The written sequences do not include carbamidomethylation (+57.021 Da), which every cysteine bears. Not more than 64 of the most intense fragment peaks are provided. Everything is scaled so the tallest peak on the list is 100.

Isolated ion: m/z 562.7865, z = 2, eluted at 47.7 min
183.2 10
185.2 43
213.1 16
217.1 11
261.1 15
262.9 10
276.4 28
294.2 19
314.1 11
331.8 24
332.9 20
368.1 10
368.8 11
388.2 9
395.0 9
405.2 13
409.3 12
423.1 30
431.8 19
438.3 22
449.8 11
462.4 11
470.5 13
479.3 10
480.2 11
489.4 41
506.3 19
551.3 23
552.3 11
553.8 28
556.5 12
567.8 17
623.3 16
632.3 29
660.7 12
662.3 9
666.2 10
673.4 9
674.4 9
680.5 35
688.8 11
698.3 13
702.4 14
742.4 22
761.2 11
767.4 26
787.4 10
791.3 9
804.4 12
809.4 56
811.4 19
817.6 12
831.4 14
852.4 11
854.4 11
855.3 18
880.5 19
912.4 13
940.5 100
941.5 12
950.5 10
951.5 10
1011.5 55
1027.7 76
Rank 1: LAMEEIYQK (high); else IVTEMQEFK (very low)
PTMs: none
Mass error: +0.1 ppm
Intensity explained: 35%
Order taken from the database: Y7-K9
Fragment ions under the best match: 940.5 = y7 | 809.4 = y6 | 1011.5 = y8 | 185.2 = b2 | 680.5 = y5 | 276.4 = y4^2 | 553.8 = precursor-18^2 | 551.3 = y4 | 438.3 = y3 | 506.3 = y8^2 | 941.5 = y7 iso1 | 552.3 = y4 iso1

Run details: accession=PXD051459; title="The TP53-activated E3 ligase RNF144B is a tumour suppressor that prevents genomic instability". Sample species: Mus musculus. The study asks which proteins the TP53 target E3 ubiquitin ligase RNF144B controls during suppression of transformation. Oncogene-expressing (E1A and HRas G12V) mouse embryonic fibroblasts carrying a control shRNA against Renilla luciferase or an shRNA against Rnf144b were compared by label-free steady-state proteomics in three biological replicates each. Conditions of this sample: material: oncogene-expressing (E1A, HRas G12V) mouse embryonic fibroblasts; genotype: Rnf144b knockdown (shRNA); medium: DMEM with 10% FBS. The digesting enzyme was trypsin. Instrument: Orbitrap Eclipse; fragmentation: HCD. Fragment m/z values are accurate only to about 0.5.